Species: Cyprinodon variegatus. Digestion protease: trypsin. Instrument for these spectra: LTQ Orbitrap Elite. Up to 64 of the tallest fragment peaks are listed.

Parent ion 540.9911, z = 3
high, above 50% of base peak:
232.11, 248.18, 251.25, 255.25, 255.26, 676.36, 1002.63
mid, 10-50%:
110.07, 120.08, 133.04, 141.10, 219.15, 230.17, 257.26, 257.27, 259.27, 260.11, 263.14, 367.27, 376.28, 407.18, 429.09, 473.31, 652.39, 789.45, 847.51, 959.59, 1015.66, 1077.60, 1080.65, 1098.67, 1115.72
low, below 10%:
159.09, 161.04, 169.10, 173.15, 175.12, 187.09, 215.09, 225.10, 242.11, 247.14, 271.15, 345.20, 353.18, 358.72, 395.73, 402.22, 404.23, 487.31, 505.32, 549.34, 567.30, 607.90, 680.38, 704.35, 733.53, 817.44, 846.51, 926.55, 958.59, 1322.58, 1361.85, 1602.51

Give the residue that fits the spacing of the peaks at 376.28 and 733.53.
For a gap of 357.25, the match is lysine (K) with a TMT 6/10/11-plex tag, with residue mass 357.26.

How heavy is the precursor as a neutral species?
1619.951 Da. Working: subtract the proton mass 1.00728 from the m/z, then multiply by 3.

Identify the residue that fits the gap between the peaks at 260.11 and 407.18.
Delta = 147.07; match: phenylalanine (F) (residue mass 147.07).

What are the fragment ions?
232.11,a2+
1002.63,y5+
230.17,whole tag
1115.72,y6+
260.11,b2+
120.08,immonium F
376.28,y1+
367.27,y2++
473.31,y4++
133.04,a1+
407.18,b3+
607.90,y7++
1361.85,y8+
733.53,y2+

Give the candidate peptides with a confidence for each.
1. C[Carbamidomethyl]VFVIGPDK[TMT6plex]K[TMT6plex], probability 0.99

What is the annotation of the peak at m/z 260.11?
Ion b2+ is the peak at m/z 260.11: the first 2 residues (CV), charge 1+.

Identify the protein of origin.
Peroxiredoxin-6 (A0A3Q2E494), residues 131 to 140.

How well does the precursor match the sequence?
We calculate m/z 540.9898, so the error is +2.5 ppm.

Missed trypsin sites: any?
Missed sites: 1, after K9.